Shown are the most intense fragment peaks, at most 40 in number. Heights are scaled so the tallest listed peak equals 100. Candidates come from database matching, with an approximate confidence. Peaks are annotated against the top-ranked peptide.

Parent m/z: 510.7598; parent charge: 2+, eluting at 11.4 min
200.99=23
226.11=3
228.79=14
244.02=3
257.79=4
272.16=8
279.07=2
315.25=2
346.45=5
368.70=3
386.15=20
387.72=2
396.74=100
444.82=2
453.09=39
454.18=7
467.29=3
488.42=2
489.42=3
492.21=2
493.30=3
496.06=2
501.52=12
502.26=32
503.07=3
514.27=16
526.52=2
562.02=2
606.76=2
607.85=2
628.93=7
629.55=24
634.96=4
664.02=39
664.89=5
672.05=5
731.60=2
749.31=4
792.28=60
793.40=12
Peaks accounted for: {"272.16": "y2", "386.15": "y3", "514.27": "y4", "257.79": "y4^2", "629.55": "y5", "315.25": "y5^2", "792.28": "y6", "396.74": "y6^2", "453.09": "y7^2", "228.79": "b2", "749.31": "b6", "200.99": "a2", "501.52": "parent-H2O^2", "793.40": "y6+i"}
Likeliest peptide: DIYDKNPR
Estimated confidence: 99%
Chemical formula: C44H69N13O15
Monoisotopic mass: 1019.5036 Da
Backbone bonds with an ion: 6 of 7
Measured neutral mass: 1019.505 Da
Order not fixed by the main ion series: P7-R8

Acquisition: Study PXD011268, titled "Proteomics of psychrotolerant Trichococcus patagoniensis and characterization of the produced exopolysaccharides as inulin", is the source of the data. This sample is of Trichococcus patagoniensis origin. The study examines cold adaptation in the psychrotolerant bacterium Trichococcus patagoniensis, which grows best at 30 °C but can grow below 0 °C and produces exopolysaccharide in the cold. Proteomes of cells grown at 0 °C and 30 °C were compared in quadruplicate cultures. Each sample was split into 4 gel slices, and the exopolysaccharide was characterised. Sample conditions: strain: DSM 18806T; material: cells; treatment: growth at 30 °C; extract: French press lysate, in-gel tryptic digest; fraction: gel slice a. Protease used: trypsin. The fragmentation method was CID, and the measurements were made on LTQ Orbitrap. Fragments were measured at unit resolution, so match them within 0.5 m/z.